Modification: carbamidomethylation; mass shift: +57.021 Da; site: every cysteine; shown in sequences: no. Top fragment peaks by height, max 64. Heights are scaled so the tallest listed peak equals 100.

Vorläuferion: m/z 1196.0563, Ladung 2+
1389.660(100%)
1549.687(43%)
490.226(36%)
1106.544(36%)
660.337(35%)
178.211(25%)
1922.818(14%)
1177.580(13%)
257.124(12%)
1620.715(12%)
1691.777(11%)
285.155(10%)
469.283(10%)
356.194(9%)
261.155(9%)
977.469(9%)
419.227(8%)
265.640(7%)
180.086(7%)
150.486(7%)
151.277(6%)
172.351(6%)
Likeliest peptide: VGQALCAAACPDAPYSVAVGGDNK
Match confidence: very strong, 99%
Molecular formula: C100H159N29O35S2
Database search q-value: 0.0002
Source protein: Periodic tryptophan protein 1 homolog (LOC113492936, A0A7E5VDU5)
Order not shown by the fragments: V1-Q3, C6-A7, P11-D12, P14-V17, A18-V19, G20-D22, N23-K24
Interpreted peaks:
int. GQA	257.124
y2	261.155
b3	285.155
b4	356.194
b5	469.283
y5	490.226
y7	660.337
y11	1106.544
y12	1177.580
y14	1389.660
y15	1549.687
y16	1620.715
y17	1691.777
y19	1922.818

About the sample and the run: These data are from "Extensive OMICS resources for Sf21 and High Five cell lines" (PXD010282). The study's record names Spodoptera frugiperda and Trichoplusia ni. The protease here was trypsin. Peaks come from MaxQuant's processed lists, in which most multiply charged fragments are given as 1+.